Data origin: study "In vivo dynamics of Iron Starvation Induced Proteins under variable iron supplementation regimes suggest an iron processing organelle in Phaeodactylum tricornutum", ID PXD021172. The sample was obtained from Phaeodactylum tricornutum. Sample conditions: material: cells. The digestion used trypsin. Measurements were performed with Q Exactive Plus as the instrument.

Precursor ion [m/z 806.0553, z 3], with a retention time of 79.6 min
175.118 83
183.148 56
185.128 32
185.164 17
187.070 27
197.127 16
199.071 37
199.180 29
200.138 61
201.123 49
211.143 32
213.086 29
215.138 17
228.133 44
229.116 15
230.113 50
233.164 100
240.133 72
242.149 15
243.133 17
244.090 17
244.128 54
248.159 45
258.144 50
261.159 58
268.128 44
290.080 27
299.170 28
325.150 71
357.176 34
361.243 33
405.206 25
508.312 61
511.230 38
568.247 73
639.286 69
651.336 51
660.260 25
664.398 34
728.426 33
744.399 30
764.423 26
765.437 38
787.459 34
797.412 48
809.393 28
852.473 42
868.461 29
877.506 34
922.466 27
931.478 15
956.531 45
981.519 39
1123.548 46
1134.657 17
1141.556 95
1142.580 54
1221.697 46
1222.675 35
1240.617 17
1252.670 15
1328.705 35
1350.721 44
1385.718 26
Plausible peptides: {"E[Carbamidomethyl]VGWGALGADYVC[Carbamidomethyl]ESTGVFLTK": "less likely, 25%", "[Carbamidomethyl]-EVGWGALGADYVC[Carbamidomethyl]ESTGVFLTK": "less likely, 10%"}
The peaks do not settle the modification site.
What each peak is (best match): internal GAL = 242.15 | internal GAD = 244.09 | y2 = 248.16 | a2 = 258.14 | b2-18 = 268.13 | internal GALG = 299.17 | b3-18 = 325.15 | internal LGAD = 357.18 | y3 = 361.24 | y4 = 508.31 | b4-18 = 511.23 | b5-18 = 568.25 | b6-18 = 639.29 | y6 = 664.40 | y7 = 765.44 | b8-18 = 809.39 | y8 = 852.47 | y9 = 981.52 | y10-18 = 1123.55 | y10 = 1141.56 | y11 = 1240.62